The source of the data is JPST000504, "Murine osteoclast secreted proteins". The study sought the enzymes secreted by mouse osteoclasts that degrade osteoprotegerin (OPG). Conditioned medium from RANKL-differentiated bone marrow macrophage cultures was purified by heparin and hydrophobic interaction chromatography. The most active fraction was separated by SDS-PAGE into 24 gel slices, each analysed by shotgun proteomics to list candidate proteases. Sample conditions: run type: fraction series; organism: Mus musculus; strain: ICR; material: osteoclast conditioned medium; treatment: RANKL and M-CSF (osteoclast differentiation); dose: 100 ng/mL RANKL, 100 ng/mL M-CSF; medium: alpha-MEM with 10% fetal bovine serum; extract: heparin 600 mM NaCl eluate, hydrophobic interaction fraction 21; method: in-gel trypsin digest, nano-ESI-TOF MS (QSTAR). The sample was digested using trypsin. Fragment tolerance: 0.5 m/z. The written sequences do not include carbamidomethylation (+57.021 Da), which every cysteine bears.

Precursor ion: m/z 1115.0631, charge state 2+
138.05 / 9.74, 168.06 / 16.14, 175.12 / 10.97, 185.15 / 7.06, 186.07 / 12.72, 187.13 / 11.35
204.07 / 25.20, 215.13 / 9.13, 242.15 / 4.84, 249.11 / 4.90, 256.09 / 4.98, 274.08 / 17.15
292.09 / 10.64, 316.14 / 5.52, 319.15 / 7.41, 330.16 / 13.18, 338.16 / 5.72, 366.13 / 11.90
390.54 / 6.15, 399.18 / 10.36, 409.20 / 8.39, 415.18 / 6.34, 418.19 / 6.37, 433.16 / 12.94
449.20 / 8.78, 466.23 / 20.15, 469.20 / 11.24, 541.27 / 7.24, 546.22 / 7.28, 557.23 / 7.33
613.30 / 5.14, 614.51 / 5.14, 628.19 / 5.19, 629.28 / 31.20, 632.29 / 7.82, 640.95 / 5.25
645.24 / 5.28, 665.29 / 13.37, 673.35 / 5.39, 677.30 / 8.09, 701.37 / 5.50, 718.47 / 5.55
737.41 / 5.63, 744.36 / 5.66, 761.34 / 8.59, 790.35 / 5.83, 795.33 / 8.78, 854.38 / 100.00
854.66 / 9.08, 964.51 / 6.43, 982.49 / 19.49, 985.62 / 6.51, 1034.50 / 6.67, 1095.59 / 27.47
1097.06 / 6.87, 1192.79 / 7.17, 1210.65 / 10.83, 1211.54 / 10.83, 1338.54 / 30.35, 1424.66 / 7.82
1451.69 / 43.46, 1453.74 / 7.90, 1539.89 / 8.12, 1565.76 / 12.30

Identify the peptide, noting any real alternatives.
{"TLDSFTIIQDLQPQYQYR": "firm"}

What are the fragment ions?
y1 (175.12), b2 (215.13), b3 (330.16), y2 (338.16), b4-H2O (399.18), y3-NH3 (449.20), y3 (466.23), b5-H2O (546.22), y4 (629.28), b6 (665.29), b7-NH3 (761.34), y6 (854.38), y7-H2O (964.51), y7 (982.49), y8 (1095.59), y9 (1210.65), y10 (1338.54), y11 (1451.69)

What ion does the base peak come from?
The peak at m/z 854.38 is assigned to y6, which represents the last 6 residues (PQYQYR), charge 1+.

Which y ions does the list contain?
y1, y2, y3, y4, y6, y7, y8, y9, y10 and y11.